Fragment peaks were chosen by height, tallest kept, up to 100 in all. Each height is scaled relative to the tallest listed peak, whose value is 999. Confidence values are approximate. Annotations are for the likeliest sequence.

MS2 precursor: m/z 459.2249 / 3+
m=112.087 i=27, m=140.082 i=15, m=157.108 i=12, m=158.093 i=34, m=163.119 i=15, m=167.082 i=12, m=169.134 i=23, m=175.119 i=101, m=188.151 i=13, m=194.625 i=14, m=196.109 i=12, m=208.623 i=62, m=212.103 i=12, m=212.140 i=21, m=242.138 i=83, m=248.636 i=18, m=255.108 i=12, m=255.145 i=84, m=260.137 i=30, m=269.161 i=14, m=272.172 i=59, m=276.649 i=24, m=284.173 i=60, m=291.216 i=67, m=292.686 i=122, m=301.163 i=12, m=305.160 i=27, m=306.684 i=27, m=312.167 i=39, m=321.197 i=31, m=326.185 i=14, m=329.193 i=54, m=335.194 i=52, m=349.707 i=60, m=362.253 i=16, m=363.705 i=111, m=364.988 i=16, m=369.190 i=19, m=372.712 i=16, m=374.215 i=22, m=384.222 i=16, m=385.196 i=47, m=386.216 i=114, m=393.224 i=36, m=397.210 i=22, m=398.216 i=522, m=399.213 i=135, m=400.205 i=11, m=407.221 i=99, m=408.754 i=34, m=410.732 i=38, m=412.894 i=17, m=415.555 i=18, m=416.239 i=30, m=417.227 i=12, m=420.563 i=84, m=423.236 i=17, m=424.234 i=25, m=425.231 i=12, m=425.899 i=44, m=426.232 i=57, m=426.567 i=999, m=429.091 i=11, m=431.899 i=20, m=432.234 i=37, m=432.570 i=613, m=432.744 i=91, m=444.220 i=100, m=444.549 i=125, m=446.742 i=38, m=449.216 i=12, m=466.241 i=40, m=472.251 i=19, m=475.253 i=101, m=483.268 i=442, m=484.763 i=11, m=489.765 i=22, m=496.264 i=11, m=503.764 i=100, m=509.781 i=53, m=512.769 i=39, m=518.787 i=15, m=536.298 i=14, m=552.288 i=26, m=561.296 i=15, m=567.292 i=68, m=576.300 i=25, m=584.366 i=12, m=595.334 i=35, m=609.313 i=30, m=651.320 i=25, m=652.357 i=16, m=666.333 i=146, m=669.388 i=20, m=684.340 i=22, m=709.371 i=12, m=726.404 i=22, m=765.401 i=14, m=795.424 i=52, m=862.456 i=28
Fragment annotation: {"175.119": "y1 +R", "272.172": "y2 +P", "329.193": "y3 +G", "386.216": "y4 +G", "483.268": "y5 +P", "242.138": "y5^2+", "260.137": "b1 +[iTRAQ4plex]-D", "416.239": "b2 +R", "208.623": "b2^2+", "306.684": "b4^2+ +PV", "669.388": "b5 +G", "335.194": "b5^2+", "726.404": "b6 +G", "363.705": "b6^2+", "157.108": "y1-18", "158.093": "y1-17", "255.145": "y2-17", "312.167": "y3-17", "369.190": "y4-17", "466.241": "y5-17", "552.288": "y6-98", "276.649": "y6-98^2+", "609.313": "y7-98", "305.160": "y7-98^2+", "666.333": "y8-98", "765.401": "y9-98", "862.456": "y10-98", "509.781": "y11-98^2+", "399.213": "b2-17", "496.264": "b3-17", "248.636": "b3-17^2+", "595.334": "b4-17", "652.357": "b5-17", "709.371": "b6-17", "795.424": "b7-98", "446.742": "b8-98^2+", "475.253": "b9-98^2+", "503.764": "b10-98^2+", "426.567": "precursor-98^3+", "212.103": "internal PGG", "112.087": "Imm-R-17"}
Best hit: [iTRAQ4plex]-DRPVGGS[Phospho]PGGPR
Chance of being right: 99%
Theoretical neutral mass: 1374.6527 Da | Share of listed intensity explained: 53% | Cleavages seen: 10 of 11 | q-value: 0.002 | From protein: E3 ubiquitin-protein ligase ZNRF2 (ZNRF2, Q8NHG8) | Observed mass: 1374.653 Da | Order not shown by the fragments: P3-V4

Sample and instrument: Sample species: Homo sapiens. Conditions of this sample: strain: HCT116; material: cells; extract: IMAC phosphopeptide enrichment; itraq mix: metastatic clone (116, 117) and non-metastatic parent clone (114, 115). Enzyme: trypsin. The mass spectrometer used for acquisition was LTQ Orbitrap Velos.